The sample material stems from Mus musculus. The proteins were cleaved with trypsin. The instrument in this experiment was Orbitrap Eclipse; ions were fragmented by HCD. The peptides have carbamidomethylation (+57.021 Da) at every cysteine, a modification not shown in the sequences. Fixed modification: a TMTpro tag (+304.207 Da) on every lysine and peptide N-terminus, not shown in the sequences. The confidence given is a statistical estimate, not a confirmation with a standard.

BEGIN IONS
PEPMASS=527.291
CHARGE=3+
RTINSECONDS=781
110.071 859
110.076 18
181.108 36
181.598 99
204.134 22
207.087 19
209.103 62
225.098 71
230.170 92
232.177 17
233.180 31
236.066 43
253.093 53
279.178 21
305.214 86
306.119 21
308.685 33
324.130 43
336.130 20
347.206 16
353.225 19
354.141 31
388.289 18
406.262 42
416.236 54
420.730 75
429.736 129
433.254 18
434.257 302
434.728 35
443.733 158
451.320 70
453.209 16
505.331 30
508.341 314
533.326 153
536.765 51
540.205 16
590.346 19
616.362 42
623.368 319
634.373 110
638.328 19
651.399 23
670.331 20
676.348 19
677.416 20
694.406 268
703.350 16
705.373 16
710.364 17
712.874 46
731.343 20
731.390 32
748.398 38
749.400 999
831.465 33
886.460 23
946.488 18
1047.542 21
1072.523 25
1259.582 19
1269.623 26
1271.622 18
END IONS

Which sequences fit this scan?
  EVTDHADGK, near certain, 99%

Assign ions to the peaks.
ion	m/z
immonium H	110.07
int HA-CO	181.11
int HA	209.10
int DH-CO	225.10
int DH	253.09
cleaved tag	305.21
int DHA	324.13
int TDH-H2O	336.13
int TDH	354.14
a1	406.26
y5 2+	416.24
b1	434.26
b5-H2O 2+	434.73
b5 2+	443.73
y1	451.32
int VTDH	453.21
a2	505.33
y2	508.34
b2	533.33
b7 2+	536.77
b3-H2O	616.36
y3	623.37
b3	634.37
y4	694.41
b4-H2O	731.39
b4	749.40
y5	831.47
b5	886.46
y6	946.49
y7	1047.54
b7	1072.52

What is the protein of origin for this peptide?
Glycogen [starch] synthase, liver (Gys2, Q8VCB3), residues 165 to 173.

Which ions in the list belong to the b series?
b1, b2, b3, b4, b5 and b7.